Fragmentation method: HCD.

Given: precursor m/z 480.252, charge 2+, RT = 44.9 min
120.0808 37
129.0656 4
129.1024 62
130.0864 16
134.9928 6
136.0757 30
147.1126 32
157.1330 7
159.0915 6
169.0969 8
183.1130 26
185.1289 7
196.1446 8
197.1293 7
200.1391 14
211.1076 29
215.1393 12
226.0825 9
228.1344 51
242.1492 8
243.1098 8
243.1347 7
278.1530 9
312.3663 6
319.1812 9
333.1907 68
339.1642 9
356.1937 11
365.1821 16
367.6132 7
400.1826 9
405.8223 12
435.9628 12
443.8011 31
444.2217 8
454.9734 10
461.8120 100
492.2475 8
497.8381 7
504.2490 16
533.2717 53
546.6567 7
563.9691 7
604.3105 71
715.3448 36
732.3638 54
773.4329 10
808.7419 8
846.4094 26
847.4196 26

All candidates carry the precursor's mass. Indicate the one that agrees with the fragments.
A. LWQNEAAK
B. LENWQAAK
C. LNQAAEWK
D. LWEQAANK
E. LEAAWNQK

Pick C, LNQAAEWK. Matched b and y ion counts: 2 for A, 3 for B, 8 for C, 2 for D and 3 for E.

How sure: confident, 99%
Interpreted peaks: 604.3105 = y5+, 333.1907 = y2+, 129.1024 = y1-H2O+, 732.3638 = y6+, 533.2717 = y4+, 228.1344 = b2+, 715.3448 = y6-NH3+, 147.1126 = y1+, 211.1076 = b2-NH3+, 847.4196 = y7+ M+1, 846.4094 = y7+, 130.0864 = y1-NH3+, 200.1391 = a2+, 356.1937 = b3+, 400.1826 = QAAE internal, 339.1642 = b3-NH3+, 444.2217 = y3-H2O+, 243.1098 = NQ internal, 159.0915 = W immonium